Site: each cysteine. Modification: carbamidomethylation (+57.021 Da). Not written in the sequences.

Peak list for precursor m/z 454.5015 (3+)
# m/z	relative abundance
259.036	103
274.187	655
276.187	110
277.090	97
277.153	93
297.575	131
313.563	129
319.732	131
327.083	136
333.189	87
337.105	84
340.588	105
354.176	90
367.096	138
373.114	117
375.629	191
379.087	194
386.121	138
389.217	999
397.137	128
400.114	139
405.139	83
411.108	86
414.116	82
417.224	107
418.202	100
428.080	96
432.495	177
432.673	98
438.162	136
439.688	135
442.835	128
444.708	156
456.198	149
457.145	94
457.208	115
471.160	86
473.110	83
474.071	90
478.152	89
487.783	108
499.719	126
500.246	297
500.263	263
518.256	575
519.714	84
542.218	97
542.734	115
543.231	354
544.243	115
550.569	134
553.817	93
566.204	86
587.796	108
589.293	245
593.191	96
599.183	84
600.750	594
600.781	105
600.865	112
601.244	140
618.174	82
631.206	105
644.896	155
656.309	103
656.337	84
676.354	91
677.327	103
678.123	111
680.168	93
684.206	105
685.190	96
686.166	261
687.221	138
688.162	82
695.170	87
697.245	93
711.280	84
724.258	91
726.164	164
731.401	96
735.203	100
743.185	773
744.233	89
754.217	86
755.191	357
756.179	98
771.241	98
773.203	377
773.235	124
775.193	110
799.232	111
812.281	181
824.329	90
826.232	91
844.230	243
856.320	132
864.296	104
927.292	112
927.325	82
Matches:
#1 CDSSPDSAEDVR with an aluminium ion in place of three protons (+23.958 Da) (unlocalised) (confidence 90%)
Fragment matches:
| m/z | ion |
|---|---|
| 389.22 | y3 |
| 274.19 | y2 |
| 518.26 | y4 |
| 773.20 | b7 |
| 755.19 | b7-H2O |
| 500.25 | y4-H2O |
| 686.17 | b6 |
| 589.29 | y5 |
| 844.23 | b8 |
| 444.71 | y8++ |
| 826.23 | b8-H2O |
| 411.11 | internal D(al)SSP |

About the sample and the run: The study's record names Homo sapiens and Sus scrofa domesticus. The sample: material: bioengineered gastric mucus (organoid air-liquid interface monolayer); strain: gastric organoid. Enzyme used for proteolysis: trypsin. Recorded on Bruker Daltonics timsTOF series.